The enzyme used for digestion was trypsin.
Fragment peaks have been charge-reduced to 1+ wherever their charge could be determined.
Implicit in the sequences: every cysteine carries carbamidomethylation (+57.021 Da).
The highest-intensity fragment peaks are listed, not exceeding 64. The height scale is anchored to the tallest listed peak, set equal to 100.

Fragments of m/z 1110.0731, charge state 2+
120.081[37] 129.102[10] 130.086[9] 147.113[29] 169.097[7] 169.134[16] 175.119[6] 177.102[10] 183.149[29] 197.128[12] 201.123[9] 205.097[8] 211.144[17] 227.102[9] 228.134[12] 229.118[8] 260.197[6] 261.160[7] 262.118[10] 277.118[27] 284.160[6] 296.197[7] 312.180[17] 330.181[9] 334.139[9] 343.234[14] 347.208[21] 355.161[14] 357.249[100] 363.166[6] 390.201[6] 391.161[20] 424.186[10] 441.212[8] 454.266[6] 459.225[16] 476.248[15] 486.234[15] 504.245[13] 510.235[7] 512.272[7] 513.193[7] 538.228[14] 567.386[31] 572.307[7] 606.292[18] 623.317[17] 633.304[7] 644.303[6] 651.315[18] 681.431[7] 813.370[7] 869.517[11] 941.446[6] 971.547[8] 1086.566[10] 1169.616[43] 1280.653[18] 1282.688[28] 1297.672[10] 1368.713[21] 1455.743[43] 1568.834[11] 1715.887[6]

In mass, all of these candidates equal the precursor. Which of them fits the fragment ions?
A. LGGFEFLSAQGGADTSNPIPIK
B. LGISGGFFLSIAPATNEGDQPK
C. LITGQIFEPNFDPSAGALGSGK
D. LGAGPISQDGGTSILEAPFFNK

Answer: A (LGGFEFLSAQGGADTSNPIPIK).

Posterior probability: 99%
Fragment assignments: 147.113 y1; 260.197 y2; 357.249 y3; 567.386 y5; 681.431 y6; 869.517 y8; 1169.616 y12; 1297.672 y13; 1368.713 y14; 1455.743 y15; 1568.834 y16; 1715.887 y17; 228.134 b3; 504.245 b5; 651.315 b6; 129.102 y1-18; 130.086 y1-17; 1280.653 y13-17; 486.234 b5-18; 633.304 b6-18; 476.248 a5; 623.317 a6; 177.102 internal GF-28; 183.149 internal PI-28; 201.123 internal LS; 205.097 internal GF; 211.144 internal PI; 261.160 internal FL; 262.118 internal GGF; 277.118 internal FE; 334.139 internal GFE; 390.201 internal EFL; 391.161 internal GGFE; 424.186 internal FEF; 120.081 Imm-F